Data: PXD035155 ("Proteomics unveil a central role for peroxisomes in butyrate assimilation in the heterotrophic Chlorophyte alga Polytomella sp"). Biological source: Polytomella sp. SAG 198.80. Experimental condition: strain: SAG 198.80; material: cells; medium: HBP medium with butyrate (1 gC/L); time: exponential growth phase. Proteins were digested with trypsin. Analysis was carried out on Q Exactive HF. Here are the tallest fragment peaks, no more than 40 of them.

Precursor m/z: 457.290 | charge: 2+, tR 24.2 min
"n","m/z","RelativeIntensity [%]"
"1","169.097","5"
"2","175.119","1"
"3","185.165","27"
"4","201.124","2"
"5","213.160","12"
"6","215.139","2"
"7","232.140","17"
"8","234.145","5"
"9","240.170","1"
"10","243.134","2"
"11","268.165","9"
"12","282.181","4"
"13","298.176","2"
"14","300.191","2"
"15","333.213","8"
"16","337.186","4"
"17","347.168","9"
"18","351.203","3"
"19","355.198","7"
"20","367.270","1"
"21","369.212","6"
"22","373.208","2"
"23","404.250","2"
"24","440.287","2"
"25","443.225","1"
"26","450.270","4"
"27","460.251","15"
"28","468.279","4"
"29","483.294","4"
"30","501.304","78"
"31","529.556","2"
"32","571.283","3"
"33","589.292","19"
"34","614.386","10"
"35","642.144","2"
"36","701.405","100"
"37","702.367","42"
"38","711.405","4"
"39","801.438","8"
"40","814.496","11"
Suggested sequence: VLSLPAVSK (prob. 99%)
PTMs: none | Chemical formula: C42H76N10O12 | Matched intensity: 44% | Bond coverage: 7 of 8 | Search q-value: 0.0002 | Precursor neutral mass: 912.565 Da
Interpreted peaks:
internal PA 169.097
a(2) 185.165
internal LS 201.124
b(2) 213.160
y(2) 234.145
internal PAV 268.165
b(3)-H2O 282.181
internal SLP 298.176
b(3) 300.191
y(3) 333.213
internal PAVS 355.198
internal SLPA 369.212
y(4) 404.250
y(5)-H2O 483.294
y(5) 501.304
y(6) 614.386
y(8) 814.496